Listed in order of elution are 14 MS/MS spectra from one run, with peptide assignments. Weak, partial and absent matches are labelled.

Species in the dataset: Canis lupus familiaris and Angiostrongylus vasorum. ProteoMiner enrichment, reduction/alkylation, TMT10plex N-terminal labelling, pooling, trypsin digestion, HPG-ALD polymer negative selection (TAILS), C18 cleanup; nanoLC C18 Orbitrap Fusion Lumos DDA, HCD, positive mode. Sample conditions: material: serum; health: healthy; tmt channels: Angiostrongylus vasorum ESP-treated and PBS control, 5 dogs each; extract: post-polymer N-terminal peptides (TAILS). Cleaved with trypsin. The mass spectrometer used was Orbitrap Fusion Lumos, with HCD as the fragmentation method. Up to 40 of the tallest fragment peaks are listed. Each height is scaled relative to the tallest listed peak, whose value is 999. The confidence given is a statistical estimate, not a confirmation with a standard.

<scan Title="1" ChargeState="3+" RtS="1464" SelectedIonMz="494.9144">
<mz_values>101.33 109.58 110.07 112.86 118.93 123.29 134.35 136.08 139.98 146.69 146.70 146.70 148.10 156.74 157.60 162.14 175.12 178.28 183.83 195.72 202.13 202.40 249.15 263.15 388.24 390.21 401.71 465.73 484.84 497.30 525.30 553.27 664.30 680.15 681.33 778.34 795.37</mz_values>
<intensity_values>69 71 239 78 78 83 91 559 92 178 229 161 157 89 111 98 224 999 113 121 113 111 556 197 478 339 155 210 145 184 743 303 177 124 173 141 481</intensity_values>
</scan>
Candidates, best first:
1) [+229.1629]-TGHYNQYSQR (confidence 99%)
Elemental formula: C61[13C]4H96N19[15N]O20 | Intensity explained: 53% | Bonds covered: 7 of 9
Annotated peaks: y1 (175.12), y3 (390.21), y4 (553.27), y5 (681.33), y6 (795.37), b2 (388.24), b3 (525.30), b3^2 (263.15), b5^2 (401.71), b6^2 (465.73), y5-17 (664.30), a3 (497.30), imm H (110.07), imm Y (136.08)

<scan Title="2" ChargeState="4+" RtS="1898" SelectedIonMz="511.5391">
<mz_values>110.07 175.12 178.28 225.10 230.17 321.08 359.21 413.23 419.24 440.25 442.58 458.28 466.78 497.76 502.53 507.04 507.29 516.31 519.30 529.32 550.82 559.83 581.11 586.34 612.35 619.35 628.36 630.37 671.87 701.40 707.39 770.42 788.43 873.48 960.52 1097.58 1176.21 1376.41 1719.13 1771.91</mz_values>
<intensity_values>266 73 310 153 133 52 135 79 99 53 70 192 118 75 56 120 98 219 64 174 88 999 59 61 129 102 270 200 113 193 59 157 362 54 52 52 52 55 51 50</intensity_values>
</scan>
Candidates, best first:
1) [+229.1629]-EVATASHSVSK[+229.1629]QGQR (confidence 99%)
Elemental formula: C80[13C]8H149N25[15N]2O28 | Intensity explained: 81% | Bonds covered: 11 of 14
Annotated peaks: y1 (175.12), y6^2 (466.78), y7^2 (516.31), y8^2 (559.83), y9^2 (628.36), y9^3 (419.24), y10^2 (671.87), y11^2 (707.39), b1 (359.21), b2 (458.28), b3 (529.32), b4 (630.37), b5 (701.40), b6 (788.43), b11^3 (519.30), y8-18^2 (550.82), y9-18^2 (619.35), b4-18 (612.35), b6-18 (770.42), b8-18^2 (497.76), parent-18^4 (507.04), internal SH (225.10), imm H (110.07), intact tag (230.17), parent-18^4+i (507.29)

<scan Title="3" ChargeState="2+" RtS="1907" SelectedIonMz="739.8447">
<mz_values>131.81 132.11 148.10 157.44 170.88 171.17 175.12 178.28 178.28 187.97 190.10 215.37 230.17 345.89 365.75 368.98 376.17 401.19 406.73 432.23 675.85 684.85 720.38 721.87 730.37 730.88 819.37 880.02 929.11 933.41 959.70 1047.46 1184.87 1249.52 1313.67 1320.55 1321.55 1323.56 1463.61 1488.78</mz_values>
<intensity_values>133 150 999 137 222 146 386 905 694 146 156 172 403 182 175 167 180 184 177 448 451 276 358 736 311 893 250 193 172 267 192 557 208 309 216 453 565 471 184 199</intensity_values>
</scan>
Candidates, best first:
1) [+229.1629]-SDNSGENQGWR (confidence 75%)
Annotated peaks: y1 (175.12), y9 (1047.46), b2 (432.23), b6 (819.37), b7 (933.41), y3-17 (401.19), intact tag (230.17)

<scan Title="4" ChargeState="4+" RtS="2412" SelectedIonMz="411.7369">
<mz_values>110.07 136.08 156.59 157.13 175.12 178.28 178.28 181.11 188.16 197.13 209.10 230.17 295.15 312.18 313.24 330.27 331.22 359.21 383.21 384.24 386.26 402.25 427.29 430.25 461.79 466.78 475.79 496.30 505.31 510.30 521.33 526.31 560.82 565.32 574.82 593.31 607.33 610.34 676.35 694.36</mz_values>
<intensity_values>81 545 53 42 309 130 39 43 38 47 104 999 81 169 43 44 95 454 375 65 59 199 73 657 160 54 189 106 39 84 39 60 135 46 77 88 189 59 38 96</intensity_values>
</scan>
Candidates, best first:
1) [+229.1629]-EAYK[+229.1629]S[-18.0106]EIAHR (confidence 70%)
2) [+229.1629]-EAYK[+229.1629]SE[-18.0106]IAHR (confidence 15%)
Annotated peaks, taking the likeliest candidate: y1 (175.12), y2 (312.18), y2^2 (156.59), y3 (383.21), y4 (496.30), y6 (694.36), y7^2 (526.31), b1 (359.21), b2 (430.25), b3 (593.31), b4^2 (475.79), b5^2 (510.30), b6^2 (574.82), y2-17 (295.15), y5-18 (607.33), y6-18 (676.35), b4-18^2 (466.78), a1 (331.22), a2 (402.25), a3 (565.32), internal AH-28 (181.11), internal AH (209.10), internal K[+229.1629]S[-18.0106] (427.29), internal YK[+229.1629] (521.33), imm H (110.07), imm Y (136.08), intact tag (230.17)

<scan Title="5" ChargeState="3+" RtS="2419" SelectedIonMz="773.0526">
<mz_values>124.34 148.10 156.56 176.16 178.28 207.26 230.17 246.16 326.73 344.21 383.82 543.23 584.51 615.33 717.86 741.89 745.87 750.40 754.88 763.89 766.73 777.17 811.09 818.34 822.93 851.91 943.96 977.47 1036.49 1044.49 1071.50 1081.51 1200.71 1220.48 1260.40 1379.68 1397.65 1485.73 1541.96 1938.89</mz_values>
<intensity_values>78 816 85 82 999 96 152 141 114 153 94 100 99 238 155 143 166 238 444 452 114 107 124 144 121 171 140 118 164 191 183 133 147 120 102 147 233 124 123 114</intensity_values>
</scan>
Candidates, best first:
1) [+229.1629]-NSPSPQMNGK[+229.1629]PC[+57.0215]EGEAR (confidence 80%)
Annotated peaks: y2 (246.16), y7 (818.34), y13^2 (851.91), y15^2 (943.96), b1 (344.21), b4 (615.33), b10^2 (750.40), b15^2 (1036.49), b10-17^2 (741.89), intact tag (230.17)

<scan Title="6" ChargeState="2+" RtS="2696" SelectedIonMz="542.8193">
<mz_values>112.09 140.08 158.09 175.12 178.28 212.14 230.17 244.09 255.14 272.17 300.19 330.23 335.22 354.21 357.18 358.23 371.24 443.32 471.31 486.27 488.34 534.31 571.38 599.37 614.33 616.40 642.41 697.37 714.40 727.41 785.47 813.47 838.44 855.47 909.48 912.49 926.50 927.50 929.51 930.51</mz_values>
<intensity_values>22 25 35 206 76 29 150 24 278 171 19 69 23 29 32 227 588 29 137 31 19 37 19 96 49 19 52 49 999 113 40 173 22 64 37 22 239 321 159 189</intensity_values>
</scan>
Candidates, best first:
1) [+229.1629]-QLQDVPR (confidence 99%)
Elemental formula: C44[13C]4H82N13[15N]O14 | Intensity explained: 73% | Bonds covered: 6 of 6
Annotated peaks: y1 (175.12), y2 (272.17), y3 (371.24), y4 (486.27), y5 (614.33), y6 (727.41), b1 (358.23), b2 (471.31), b3 (599.37), b4 (714.40), b5 (813.47), y1-17 (158.09), y2-17 (255.14), y3-17 (354.21), b4-17 (697.37), a1 (330.23), a2 (443.32), a3 (571.38), a5 (785.47), parent-17^2 (534.31), internal QD (244.09), internal LQD (357.18), imm R-17 (112.09), intact tag (230.17)

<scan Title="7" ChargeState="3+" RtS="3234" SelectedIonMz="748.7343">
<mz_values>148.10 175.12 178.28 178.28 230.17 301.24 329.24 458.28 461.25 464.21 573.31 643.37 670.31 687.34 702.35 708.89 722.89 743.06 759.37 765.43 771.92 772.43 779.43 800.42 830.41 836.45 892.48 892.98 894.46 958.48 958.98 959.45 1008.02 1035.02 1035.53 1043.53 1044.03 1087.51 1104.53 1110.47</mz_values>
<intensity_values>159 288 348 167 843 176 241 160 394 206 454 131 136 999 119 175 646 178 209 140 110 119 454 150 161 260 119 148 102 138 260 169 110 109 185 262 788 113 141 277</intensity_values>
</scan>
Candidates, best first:
1) [+229.1629]-VEDEGAEQK[+229.1629]IPEATNR (confidence 99%)
Elemental formula: C89[13C]8H160N24[15N]2O34 | Intensity explained: 69% | Bonds covered: 12 of 15
Annotated peaks: y1 (175.12), y4 (461.25), y6 (687.34), y7 (800.42), y9^2 (643.37), y12^2 (771.92), y13^2 (836.45), y15^2 (958.48), b1 (329.24), b2 (458.28), b3 (573.31), b4 (702.35), b5 (759.37), b6 (830.41), b7 (959.45), b8 (1087.51), b9^2 (722.89), b10^2 (779.43), b12^2 (892.48), y6-17 (670.31), a1 (301.24), parent-17^3 (743.06), intact tag (230.17), y12^2+i (772.43), b12^2+i (892.98), y15^2+i (958.98)

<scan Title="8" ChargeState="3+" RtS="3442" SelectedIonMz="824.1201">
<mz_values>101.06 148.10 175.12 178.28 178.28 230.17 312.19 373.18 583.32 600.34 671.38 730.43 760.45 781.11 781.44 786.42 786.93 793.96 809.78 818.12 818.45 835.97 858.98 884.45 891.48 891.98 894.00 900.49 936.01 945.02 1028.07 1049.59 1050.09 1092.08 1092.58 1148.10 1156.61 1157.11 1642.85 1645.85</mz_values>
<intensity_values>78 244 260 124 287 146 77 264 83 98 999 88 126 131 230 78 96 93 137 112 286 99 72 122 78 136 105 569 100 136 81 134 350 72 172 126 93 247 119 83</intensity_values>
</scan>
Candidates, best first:
1) ESRPLTAEQTTK[+229.1629]LDAPTNLR (confidence 90%)
Elemental formula: C102[13C]4H181N30[15N]O36 | Intensity explained: 62% | Bonds covered: 9 of 19
Annotated peaks: y1 (175.12), y5 (600.34), y6 (671.38), y12^2 (793.96), y14^2 (894.00), y17^2 (1049.59), y19^3 (781.11), b3 (373.18), b5 (583.32), b8 (884.45), b14^2 (900.49), b15^2 (936.01), b18^2 (1092.08), b14-18^2 (891.48), b14-17^2 (891.98), parent-18^3 (818.12), parent-17^3 (818.45), internal PLT (312.19), intact tag (230.17), y19^3+i (781.44), b18^2+i (1092.58)

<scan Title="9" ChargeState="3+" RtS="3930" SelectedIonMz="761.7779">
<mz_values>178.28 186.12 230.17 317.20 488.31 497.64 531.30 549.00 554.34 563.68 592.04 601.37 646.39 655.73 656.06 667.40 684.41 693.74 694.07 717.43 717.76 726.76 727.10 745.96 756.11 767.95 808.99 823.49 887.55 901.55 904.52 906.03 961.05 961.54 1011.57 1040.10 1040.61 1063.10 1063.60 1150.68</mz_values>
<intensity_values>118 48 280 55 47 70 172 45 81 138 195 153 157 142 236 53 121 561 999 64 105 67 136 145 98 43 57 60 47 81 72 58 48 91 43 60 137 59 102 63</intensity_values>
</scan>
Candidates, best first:
1) [+229.1629]-SVDK[+229.1629]STGK[+229.1629]PTLYNVS (confidence 85%)
Elemental formula: C93[13C]12H174N21[15N]3O31 | Intensity explained: 21% | Bonds covered: 6 of 14
Annotated peaks: y8 (1150.68), b1 (317.20), b3 (531.30), b8^2 (745.96), b11^2 (901.55), b13^2 (1040.10), parent-17^3 (756.11), intact tag (230.17), b13^2+i (1040.61)

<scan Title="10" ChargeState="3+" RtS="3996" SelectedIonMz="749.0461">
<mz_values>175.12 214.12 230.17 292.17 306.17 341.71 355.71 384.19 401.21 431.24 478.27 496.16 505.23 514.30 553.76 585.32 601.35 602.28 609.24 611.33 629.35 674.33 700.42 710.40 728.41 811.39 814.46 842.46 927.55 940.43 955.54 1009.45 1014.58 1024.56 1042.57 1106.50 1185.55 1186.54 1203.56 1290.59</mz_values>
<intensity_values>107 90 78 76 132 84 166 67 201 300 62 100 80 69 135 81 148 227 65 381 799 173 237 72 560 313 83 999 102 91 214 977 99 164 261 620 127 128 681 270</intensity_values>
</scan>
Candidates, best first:
1) [+229.1629]-SGGPTVNLSPPS[-18.0106]EHC[+57.0215]IPER (confidence 85%)
Elemental formula: C93[13C]4H154N27[15N]O31S | Intensity explained: 93% | Bonds covered: 14 of 18
Annotated peaks: y1 (175.12), y3 (401.21), y4 (514.30), y5 (674.33), y6 (811.39), y7 (940.43), y8 (1009.45), y8^2 (505.23), y9 (1106.50), y9^2 (553.76), y10 (1203.56), y10^2 (602.28), y11 (1290.59), b3 (431.24), b5 (629.35), b6 (728.41), b7 (842.46), b8 (955.54), b9 (1042.57), y3-17 (384.19), y10-18 (1185.55), b5-18 (611.33), b6-18 (710.40), b9-18 (1024.56), a5 (601.35), a6 (700.42), a7 (814.46), a8 (927.55), a9 (1014.58), internal VN (214.12), internal S[-18.0106]EHC[+57.0215] (496.16), intact tag (230.17), y10-18+i (1186.54)

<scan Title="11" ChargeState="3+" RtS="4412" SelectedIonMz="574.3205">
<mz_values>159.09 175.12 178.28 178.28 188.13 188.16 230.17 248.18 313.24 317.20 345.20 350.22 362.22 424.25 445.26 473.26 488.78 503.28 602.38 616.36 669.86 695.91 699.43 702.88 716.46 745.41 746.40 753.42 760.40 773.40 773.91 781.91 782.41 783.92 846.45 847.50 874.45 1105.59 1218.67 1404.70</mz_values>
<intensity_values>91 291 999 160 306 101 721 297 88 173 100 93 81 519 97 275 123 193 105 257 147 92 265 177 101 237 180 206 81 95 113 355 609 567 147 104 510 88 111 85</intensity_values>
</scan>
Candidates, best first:
1) [+229.1629]-SWIEEMPSK[+229.1629]R (confidence 99%)
Elemental formula: C71[13C]8H127N17[15N]2O21S | Intensity explained: 46% | Bonds covered: 7 of 9
Annotated peaks: y1 (175.12), y4 (716.46), y5 (847.50), y5^2 (424.25), y6^2 (488.78), y7 (1105.59), y8 (1218.67), y9^2 (702.88), b1 (317.20), b2 (503.28), b3 (616.36), b4 (745.41), b5 (874.45), y3-17 (602.38), y4-17 (699.43), y4-17^2 (350.22), a5 (846.45), imm W (159.09), intact tag (230.17)

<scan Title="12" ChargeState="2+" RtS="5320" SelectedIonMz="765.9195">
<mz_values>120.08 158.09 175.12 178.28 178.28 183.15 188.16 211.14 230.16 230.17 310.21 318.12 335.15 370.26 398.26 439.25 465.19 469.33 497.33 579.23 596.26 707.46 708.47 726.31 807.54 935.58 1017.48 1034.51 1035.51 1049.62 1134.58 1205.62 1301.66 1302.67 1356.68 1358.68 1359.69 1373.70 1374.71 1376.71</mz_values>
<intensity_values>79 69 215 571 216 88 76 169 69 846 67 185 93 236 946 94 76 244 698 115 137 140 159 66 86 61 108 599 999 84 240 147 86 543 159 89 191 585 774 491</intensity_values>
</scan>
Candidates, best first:
1) [+229.1629]-PAVPLVENFC[+57.0215]R (confidence 99%)
Elemental formula: C66[13C]4H112N17[15N]O18S | Intensity explained: 47% | Bonds covered: 7 of 10
Annotated peaks: y1 (175.12), y2 (335.15), y4 (596.26), y8 (1034.51), b2 (398.26), b3 (497.33), b5 (707.46), b7 (935.58), b8 (1049.62), y1-17 (158.09), y2-17 (318.12), y3-17 (465.19), y4-17 (579.23), y8-17 (1017.48), a2 (370.26), a3 (469.33), internal VPL (310.21), internal PLVE (439.25), imm F (120.08), intact tag (230.17)

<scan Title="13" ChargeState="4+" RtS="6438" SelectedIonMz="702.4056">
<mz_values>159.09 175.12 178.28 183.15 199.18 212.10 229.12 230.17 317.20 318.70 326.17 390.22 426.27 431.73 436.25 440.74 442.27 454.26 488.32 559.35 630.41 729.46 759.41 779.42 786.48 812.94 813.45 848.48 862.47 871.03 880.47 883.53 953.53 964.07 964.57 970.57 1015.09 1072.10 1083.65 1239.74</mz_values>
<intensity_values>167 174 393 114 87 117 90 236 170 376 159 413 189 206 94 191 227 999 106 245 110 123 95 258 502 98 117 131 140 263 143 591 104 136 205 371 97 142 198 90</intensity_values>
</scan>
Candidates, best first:
1) [+229.1629]-SHPLDTWGSK[+229.1629]GVLSPGGLASLLR (confidence 99%)
Elemental formula: C121[13C]8H210N32[15N]2O35 | Intensity explained: 83% | Bonds covered: 16 of 22
Annotated peaks: y1 (175.12), y4 (488.32), y5 (559.35), y7 (729.46), y8 (786.48), y9 (883.53), y9^2 (442.27), y10 (970.57), y11 (1083.65), y13 (1239.74), y16^2 (871.03), y17^2 (964.07), y19^2 (1072.10), b1 (317.20), b2 (454.26), b5 (779.42), b5^2 (390.22), b6 (880.47), b6^2 (440.74), b11^2 (812.94), b12^2 (862.47), b2-18 (436.25), b6-18^2 (431.73), a2 (426.27), internal PGG (212.10), internal LD (229.12), internal PLD (326.17), imm W (159.09), intact tag (230.17), b11^2+i (813.45), y17^2+i (964.57)

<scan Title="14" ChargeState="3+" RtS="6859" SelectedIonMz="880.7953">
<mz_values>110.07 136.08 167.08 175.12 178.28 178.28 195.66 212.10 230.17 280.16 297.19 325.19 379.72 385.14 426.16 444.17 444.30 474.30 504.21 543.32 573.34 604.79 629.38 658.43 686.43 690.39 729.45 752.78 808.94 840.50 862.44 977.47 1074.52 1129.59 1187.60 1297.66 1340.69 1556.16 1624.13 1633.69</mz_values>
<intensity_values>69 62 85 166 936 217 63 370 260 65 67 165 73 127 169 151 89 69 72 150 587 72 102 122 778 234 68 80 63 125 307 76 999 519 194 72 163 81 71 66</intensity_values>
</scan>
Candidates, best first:
1) [+229.1629]-TLEIPGSSDPNIIPDGDFS[-18.0106]SLVR (confidence 85%)
2) [+229.1629]-TLEIPGSSDPNIIPDGDFSS[-18.0106]LVR (confidence 5%)
Elemental formula: C114[13C]4H187N28[15N]O39 | Intensity explained: 69% | Bonds covered: 14 of 22
Annotated peaks, taking the likeliest candidate: y1 (175.12), y4 (474.30), y5 (543.32), y6 (690.39), y8 (862.44), y9 (977.47), y10 (1074.52), y11 (1187.60), b2 (444.30), b3 (573.34), b4 (686.43), b6 (840.50), b9 (1129.59), b11 (1340.69), a4 (658.43), internal PN (212.10), internal PNI (325.19), internal PDGD (385.14), internal PGSSD (444.17), intact tag (230.17)